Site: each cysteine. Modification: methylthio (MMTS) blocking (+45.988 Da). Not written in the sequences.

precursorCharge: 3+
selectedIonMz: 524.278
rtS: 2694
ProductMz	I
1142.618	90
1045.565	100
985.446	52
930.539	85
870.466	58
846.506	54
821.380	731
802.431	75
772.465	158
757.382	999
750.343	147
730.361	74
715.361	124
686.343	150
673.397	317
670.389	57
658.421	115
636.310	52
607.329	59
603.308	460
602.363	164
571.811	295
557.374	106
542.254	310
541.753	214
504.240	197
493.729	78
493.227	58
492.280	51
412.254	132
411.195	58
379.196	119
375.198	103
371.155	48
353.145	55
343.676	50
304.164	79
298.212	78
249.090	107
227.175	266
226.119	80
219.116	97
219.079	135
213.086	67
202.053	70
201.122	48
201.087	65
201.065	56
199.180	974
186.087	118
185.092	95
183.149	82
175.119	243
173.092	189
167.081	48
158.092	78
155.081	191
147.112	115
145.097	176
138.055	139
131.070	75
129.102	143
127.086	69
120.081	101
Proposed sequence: ATANAPDSAVAGELKR
How sure: high
Molecular formula: C65H111N21O24
Calculated mass: 1569.8111 Da
Matched intensity: 23%
Bonds covered: 9 of 15
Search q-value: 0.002
Assigned peaks:
- y1+, 175.119
- y5+, 602.363
- y6+, 673.397
- y7+, 772.465
- y9+, 930.539
- y10+, 1045.565
- y11+, 1142.618
- y11++, 571.811
- y12++, 607.329
- b2+, 173.092
- y1-NH3+, 158.092
- b2-H2O+, 155.081
- b3-H2O+, 226.119
- b5-H2O+, 411.195
- a2+, 145.097
- internal-APDS, 371.155

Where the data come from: The sample comes from Marchantia polymorpha. Protease: trypsin. The peptide ions were fragmented by HCD; the mass spectrometer was Orbitrap Exploris 480.